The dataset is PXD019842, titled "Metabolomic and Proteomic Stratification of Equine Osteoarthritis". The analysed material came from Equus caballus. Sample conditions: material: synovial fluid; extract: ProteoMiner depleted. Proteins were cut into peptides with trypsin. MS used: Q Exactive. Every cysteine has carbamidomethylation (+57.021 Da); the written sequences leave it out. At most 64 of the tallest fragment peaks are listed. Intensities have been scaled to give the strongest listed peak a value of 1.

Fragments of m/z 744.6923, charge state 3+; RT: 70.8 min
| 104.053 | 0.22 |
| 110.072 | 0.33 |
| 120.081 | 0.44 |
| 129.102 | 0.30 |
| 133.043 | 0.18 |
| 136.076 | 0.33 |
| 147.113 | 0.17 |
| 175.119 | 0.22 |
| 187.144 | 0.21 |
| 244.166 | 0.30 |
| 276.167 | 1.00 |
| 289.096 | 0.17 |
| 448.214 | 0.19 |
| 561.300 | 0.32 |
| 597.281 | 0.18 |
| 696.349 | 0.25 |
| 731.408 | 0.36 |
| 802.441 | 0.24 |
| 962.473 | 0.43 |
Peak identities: 104.053: imm. M, 110.072: imm. H, 133.043: imm. C(cam), 175.119: y1, 276.167: y2, 289.096: internal-CAG, 448.214: y4, 561.300: y5, 597.281: b5, 696.349: b6, 731.408: y7, 802.441: y8, 962.473: y9
Peptide call: TMHNLVSENMLCAGILGDTR (prob. 0.90)
Modifications: only the fixed ones
Elemental formula: C91H154N28O31S3
Calculated mass: 2231.0497 Da
Share of listed intensity explained: 70%
Residues the ladder does not order: T1-L5, S7-L11, G14-I15, G17-D18